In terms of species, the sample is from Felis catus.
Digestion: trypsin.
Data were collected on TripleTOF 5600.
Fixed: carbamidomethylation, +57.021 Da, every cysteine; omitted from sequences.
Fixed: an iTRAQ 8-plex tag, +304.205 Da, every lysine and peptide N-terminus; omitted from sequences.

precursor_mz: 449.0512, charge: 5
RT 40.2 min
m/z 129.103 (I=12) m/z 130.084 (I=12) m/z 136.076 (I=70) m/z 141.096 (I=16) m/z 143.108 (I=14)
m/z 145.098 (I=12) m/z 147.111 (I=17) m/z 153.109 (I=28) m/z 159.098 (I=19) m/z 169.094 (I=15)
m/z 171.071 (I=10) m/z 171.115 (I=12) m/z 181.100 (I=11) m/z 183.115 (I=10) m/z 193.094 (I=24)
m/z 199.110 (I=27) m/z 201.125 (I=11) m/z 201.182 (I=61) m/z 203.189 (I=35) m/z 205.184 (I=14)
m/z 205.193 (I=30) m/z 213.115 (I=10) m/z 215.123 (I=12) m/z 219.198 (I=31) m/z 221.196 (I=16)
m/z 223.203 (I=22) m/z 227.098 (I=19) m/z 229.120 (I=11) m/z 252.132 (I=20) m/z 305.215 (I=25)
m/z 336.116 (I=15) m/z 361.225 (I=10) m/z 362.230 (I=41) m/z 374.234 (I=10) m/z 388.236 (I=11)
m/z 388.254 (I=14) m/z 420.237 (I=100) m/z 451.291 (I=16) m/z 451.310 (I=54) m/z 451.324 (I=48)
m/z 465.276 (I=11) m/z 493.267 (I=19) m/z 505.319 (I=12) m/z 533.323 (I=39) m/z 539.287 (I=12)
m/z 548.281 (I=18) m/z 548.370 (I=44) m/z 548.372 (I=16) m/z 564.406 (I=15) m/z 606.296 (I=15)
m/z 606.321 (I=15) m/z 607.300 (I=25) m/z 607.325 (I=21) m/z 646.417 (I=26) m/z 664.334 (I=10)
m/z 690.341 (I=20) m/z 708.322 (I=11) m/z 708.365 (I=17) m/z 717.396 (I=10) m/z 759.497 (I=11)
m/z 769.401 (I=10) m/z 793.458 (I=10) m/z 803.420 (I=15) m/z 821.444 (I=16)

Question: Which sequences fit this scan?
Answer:
#1 GMNTLVGYDLVPEPK | very high, 99%

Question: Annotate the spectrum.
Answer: 136.08: Imm-Y, 451.32: y1, 548.37: y2, 362.23: b1, 305.22: cleaved tag, 607.33: b3, 690.34: b4-H2O, 493.27: b2, 708.37: b4, 821.44: b5, 336.12: GYD internal, 465.28: a2, 793.46: a5

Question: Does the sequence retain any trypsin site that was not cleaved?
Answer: No missed cleavages.

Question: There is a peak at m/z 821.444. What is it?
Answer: The ion b5 gives the peak at m/z 821.444; it corresponds to the first 5 residues (GMNTL), charge 1+.

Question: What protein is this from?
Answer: Cytochrome c oxidase subunit 5A, mitochondrial (COX5A, A0ABI7ZZQ5), residues 75 to 89.